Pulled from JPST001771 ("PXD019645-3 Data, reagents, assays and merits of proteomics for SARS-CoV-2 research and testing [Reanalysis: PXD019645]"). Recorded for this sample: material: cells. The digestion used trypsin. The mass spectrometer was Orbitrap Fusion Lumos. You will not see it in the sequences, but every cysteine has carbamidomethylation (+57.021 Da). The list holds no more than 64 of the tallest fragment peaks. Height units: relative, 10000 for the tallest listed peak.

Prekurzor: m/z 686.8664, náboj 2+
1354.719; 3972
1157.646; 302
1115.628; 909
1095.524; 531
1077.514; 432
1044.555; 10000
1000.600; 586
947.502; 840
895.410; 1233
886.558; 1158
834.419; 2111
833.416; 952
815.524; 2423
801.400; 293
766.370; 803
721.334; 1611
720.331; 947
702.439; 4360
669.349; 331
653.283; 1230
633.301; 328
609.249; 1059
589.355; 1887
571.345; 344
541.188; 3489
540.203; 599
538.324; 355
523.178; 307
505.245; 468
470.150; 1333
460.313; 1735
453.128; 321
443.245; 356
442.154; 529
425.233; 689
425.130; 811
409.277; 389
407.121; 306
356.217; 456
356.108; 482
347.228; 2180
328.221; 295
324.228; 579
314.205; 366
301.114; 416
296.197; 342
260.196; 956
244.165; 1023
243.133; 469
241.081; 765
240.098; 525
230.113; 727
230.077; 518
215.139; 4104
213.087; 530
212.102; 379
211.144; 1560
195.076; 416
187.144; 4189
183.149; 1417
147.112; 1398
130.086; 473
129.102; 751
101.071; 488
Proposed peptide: QEDNAIIEISLK (0.99)
Formula: C59H101N15O22; Theoretical neutral mass: 1371.7246 Da; Bond coverage: 10 of 11; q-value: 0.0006; Stretches of unproven order: Q1-E2
Explained peaks:
a1+	101.071
y1-H2O+	129.102
y1-NH3+	130.086
y1+	147.112
internal-IE-CO	215.139
internal-DN	230.077
a2+	230.113
b2-H2O+	240.098
b2-NH3+	241.081
internal-IE	243.133
y2+	260.196
internal-ISL-H2O	296.197
internal-DNA	301.114
internal-ISL	314.205
y3+	347.228
b3-NH3+	356.108
internal-IIE	356.217
internal-IEIS	443.245
y4+	460.313
b4-NH3+	470.150
b5-H2O+	540.203
b5-NH3+	541.188
y5-H2O+	571.345
y5+	589.355
b6-H2O+	653.283
y6+	702.439
b7-H2O+	766.370
y7+	815.524
y8+	886.558
b8-H2O+	895.410
y9+	1000.600
b10-H2O+	1095.524
y10+	1115.628